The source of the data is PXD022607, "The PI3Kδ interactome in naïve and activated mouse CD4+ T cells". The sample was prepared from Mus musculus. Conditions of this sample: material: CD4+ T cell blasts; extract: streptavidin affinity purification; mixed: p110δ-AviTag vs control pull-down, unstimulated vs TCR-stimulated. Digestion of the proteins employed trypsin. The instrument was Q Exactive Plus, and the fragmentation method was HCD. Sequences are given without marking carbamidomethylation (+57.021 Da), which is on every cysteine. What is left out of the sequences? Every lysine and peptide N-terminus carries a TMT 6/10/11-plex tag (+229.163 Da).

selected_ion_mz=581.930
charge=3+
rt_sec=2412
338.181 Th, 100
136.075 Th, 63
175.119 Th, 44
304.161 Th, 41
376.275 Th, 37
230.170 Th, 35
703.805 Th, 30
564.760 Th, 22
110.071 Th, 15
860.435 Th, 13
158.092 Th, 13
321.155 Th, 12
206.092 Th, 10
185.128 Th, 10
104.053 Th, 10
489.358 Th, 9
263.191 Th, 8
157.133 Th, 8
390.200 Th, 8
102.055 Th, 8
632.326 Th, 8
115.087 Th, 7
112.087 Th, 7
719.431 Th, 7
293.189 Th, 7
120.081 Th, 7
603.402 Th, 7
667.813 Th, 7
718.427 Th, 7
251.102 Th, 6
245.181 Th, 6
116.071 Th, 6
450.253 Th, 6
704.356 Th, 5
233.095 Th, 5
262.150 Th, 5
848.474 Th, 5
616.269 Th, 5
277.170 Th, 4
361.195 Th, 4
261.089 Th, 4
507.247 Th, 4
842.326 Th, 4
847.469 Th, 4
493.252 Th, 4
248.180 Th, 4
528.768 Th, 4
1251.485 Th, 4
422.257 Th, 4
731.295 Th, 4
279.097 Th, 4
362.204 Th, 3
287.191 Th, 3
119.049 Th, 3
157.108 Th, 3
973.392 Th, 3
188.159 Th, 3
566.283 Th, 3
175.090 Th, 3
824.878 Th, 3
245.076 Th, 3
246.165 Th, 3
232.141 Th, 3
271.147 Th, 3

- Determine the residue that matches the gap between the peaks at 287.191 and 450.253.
  The gap amounts to 163.062; the matching residue is tyrosine (Y) at residue mass 163.063.

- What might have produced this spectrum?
  GYDRYEDYDYR
Conf.: 0.99

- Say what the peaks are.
  338.181 is y2, 136.075 is imm(Y), 175.119 is y1, 230.170 is whole tag, 703.805 is b9 2+, 564.760 is b7 2+, 158.092 is y1-NH3, 321.155 is y2-NH3, 102.055 is imm(E), 112.087 is imm(R-NH3), 251.102 is internal-YD-CO, 450.253 is b2, 704.356 is b4-NH3, 616.269 is y4, 361.195 is b4 2+, 507.247 is b6 2+, 842.326 is y6-H2O, 422.257 is a2, 731.295 is y5, 279.097 is internal-YD, 287.191 is b1, 157.108 is y1-H2O, 245.076 is internal-ED

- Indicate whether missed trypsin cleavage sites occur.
  1 missed, following R4.

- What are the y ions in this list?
  y1, y2, y4 and y5.

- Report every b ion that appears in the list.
  b1, b2, b4, b6, b7 and b9.